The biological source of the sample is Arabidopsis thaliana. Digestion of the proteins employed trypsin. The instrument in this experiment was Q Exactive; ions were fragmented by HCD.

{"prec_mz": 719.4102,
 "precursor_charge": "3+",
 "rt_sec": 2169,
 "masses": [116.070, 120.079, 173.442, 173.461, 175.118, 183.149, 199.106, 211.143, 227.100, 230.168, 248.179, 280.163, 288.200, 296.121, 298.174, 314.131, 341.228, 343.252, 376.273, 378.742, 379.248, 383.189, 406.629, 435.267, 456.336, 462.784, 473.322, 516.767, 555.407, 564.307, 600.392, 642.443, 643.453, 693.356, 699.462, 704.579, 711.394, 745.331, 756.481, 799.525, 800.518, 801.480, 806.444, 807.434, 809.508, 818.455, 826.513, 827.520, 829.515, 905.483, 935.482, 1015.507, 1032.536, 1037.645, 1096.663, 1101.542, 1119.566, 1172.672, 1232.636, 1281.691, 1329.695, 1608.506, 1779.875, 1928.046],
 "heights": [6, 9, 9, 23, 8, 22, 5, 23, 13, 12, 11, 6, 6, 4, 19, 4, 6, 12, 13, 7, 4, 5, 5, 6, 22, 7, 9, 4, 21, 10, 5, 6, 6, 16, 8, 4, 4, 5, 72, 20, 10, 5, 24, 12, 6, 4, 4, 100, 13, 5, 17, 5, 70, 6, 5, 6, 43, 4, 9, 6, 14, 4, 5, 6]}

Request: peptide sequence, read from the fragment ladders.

The neutral mass is 2155.209 Da for the 3+ precursor at m/z 719.4102.

y ions: C-terminus first, starting mass water plus a proton (19.018):
y1 175.118: +156.100 = R
y2 288.200: +113.082 = L/I
y3 435.267: +147.067 = F
y4 564.307: +129.040 = E
y5 693.356: +129.049 = E
y6 806.444: +113.088 = L/I
y7 935.482: +129.038 = E
y8 1032.536: +97.054 = P
y9 1119.566: +87.030 = S
y10 1232.636: +113.070 = L/I
y11 1329.695: +97.059 = P
End of the y ladder to MH+: 826.52 = a gap, not read here

b ions in order from the N-terminus, measured from a proton (1.007):
b1 343.252: +342.245 = L/I with the terminal +229.16
b2 456.336: +113.084 = L/I
b3 555.407: +99.071 = V
b4 642.443: +87.036 = S
b5 699.462: +57.019 = G
b6 756.481: +57.019 = G
b7 827.520: +71.039 = A
b9 1037.645: +210.125 = a gap consistent with L/I + P

Peptide: [TMT6plex]-LLVSGGAPLSPEIEEFLR | calculated mass: 2155.209 Da. These steps cannot tell L from I.

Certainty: 99%
Interpreted peaks: 175.118 [y1]; 288.200 [y2]; 435.267 [y3]; 564.307 [y4]; 693.356 [y5]; 806.444 [y6]; 935.482 [y7]; 1032.536 [y8]; 516.767 [y8^2]; 1119.566 [y9]; 1232.636 [y10]; 1329.695 [y11]; 343.252 [b1]; 456.336 [b2]; 555.407 [b3]; 642.443 [b4]; 699.462 [b5]; 756.481 [b6]; 827.520 [b7]; 1037.645 [b9]; 1015.507 [y8-17]; 1101.542 [y9-18]; 809.508 [b7-18]; 799.525 [a7]; 183.149 [PL-28 internal]; 199.106 [PE-28 internal]; 211.143 [PL internal]; 227.100 [PE internal]; 280.163 [PLS-18 internal]; 296.121 [SPE-18 internal]; 298.174 [PLS internal]; 314.131 [SPE internal]; 120.079 [imm F]; 230.168 [tag ion]